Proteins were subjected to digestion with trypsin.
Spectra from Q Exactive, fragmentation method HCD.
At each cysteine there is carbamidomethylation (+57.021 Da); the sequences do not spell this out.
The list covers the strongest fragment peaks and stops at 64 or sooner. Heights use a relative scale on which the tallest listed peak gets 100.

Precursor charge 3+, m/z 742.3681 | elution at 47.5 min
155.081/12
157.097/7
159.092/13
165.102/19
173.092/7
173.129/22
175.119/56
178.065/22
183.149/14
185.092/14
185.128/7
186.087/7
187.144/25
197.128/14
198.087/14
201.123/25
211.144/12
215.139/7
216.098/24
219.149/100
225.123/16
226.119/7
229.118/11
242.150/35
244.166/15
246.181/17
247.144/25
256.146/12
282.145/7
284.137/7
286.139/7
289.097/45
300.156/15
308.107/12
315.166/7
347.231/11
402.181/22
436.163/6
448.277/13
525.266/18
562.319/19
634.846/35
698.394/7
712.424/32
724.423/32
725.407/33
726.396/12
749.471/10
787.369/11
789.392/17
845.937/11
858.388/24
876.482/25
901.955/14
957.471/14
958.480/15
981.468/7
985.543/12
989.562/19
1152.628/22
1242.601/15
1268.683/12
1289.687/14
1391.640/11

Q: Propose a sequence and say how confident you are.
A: VFCQICQHYLTNVNTTVK
How sure: 0.99

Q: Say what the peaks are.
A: y2 246.18 | y3 347.23 | y4 448.28 | y5 562.32 | y8 876.48 | y9 989.56 | y10 1152.63 | y11 1289.69 | y13(2+) 789.39 | y14(2+) 845.94 | b2 247.14 | b16-18(2+) 981.47 | a2 219.15 | internal TNV 315.17 | internal CQI 402.18 | internal FCQ 436.16

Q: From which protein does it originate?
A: Cohesin subunit SA-2 (STAG2, Q8N3U4), residues 767 to 784.

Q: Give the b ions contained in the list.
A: b2.

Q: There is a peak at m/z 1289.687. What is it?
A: mz=1289.687; ion=y11; description=the last 11 residues (HYLTNVNTTVK), charge 1+